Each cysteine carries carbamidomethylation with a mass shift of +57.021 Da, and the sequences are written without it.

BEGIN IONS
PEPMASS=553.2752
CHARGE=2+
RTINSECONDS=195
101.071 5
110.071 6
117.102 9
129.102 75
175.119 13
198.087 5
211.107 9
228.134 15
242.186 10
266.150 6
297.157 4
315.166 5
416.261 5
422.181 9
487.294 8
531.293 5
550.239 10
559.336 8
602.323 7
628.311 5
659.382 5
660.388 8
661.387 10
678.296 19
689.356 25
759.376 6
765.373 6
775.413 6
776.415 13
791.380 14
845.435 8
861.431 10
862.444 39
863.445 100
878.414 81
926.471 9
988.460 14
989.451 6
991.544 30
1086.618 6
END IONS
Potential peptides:
#1 VQSLQQSCR | confident, 99%
Elemental formula: C43H76N16O16S | Mass error: +1.1 ppm | Bonds covered: 6 of 8 | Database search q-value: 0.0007 | Order not fixed by the main ion series: V1-Q2, S7-C8
Annotated peaks:
175.119 → y1
422.181 → y3
550.239 → y4
678.296 → y5
791.380 → y6
878.414 → y7
228.134 → b2
315.166 → b3
988.460 → y8-H2O
989.451 → y8-NH3
211.107 → b2-NH3
297.157 → b3-H2O
101.071 → immonium Q

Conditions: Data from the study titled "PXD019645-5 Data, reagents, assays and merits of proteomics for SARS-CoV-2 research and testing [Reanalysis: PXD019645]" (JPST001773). The proteins were cleaved with trypsin. Measured on Orbitrap Fusion Lumos.